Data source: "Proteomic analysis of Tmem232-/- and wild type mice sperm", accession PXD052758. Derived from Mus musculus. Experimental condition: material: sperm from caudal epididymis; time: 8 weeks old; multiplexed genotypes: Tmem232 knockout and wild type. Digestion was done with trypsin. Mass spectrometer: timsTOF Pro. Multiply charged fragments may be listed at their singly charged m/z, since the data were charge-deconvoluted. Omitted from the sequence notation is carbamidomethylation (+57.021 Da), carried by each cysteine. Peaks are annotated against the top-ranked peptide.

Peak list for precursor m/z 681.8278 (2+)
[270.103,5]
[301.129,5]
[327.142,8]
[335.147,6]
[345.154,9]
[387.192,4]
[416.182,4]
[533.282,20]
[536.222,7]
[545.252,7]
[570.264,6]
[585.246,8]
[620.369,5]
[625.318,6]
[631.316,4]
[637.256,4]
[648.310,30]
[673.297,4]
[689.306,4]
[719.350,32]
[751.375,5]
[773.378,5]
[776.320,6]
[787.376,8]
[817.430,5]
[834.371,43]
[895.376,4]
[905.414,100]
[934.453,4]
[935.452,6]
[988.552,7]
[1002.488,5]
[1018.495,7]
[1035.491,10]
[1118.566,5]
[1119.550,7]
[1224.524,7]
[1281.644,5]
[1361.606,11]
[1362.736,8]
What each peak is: 335.15: y2 +CR, 533.28: y4 +VV, 648.31: y5 +D, 719.35: y6 +A, 834.37: y7 +D, 905.41: y8 +A, 1018.50: y9 +L, 1119.55: y10 +T, 345.15: b3 +GWT, 327.14: b3-H2O
ID: GWTLADADVVCR [99%]
Elemental formula: C58H91N17O19S; Monoisotopic mass: 1361.6398 Da; Explained intensity: 60%; Source protein: Scavenger receptor cysteine-rich type 1 protein M130 (Cd163, Q2VLH6); Location: 400-411; Species: Mus musculus; Order taken from the database: G1-W2, C11-R12